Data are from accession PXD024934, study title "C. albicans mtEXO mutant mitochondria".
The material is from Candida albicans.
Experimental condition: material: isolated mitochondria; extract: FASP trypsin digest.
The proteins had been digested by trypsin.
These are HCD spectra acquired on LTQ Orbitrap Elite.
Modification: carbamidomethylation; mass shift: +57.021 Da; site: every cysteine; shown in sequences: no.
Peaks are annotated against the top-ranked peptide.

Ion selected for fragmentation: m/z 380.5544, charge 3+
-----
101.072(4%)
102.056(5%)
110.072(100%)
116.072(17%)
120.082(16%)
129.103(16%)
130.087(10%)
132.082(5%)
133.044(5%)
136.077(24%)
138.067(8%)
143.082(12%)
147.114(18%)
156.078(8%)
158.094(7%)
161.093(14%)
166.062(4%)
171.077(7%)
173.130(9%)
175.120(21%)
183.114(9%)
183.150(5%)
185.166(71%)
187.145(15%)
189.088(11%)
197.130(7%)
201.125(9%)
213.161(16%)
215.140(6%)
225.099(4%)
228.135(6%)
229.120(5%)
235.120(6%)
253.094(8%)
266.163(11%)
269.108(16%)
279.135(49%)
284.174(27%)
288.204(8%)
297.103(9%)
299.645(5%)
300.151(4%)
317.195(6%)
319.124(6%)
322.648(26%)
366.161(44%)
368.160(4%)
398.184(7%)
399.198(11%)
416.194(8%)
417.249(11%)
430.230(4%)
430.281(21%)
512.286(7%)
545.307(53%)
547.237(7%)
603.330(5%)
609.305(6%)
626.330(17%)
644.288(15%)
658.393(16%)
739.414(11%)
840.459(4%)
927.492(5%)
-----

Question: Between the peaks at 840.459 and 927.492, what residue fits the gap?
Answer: A residue mass of 87.032, that of serine (S), matches the observed gap of 87.033.

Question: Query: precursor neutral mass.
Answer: 1138.641 Da; that is (m/z − 1.00728) times 3.

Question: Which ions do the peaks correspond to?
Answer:
147.114 y1 +K
284.174 y2 +H
399.198 y3 +D
512.286 y4 +I
626.330 y5 +N
739.414 y6 +L
840.459 y7 +T
927.492 y8 +S
213.161 b2 +VL
129.103 y1-H2O
130.087 y1-NH3
266.163 y2-H2O
609.305 y5-NH3
185.166 a2
110.072 imm H

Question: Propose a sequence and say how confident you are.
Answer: VLSTLNIDHK
How sure: 99%

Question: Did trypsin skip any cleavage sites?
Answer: No, none.

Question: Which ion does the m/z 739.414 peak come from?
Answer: Assignment for m/z 739.414: y6, i.e. the last 6 residues (LNIDHK), charge 1+.

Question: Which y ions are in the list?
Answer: y1, y2, y3, y4, y5, y6, y7 and y8.

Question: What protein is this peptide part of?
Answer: Signal recognition particle subunit SRP72 (CAALFM_C602470WA, A0A1D8PPX2), residues 347 to 356.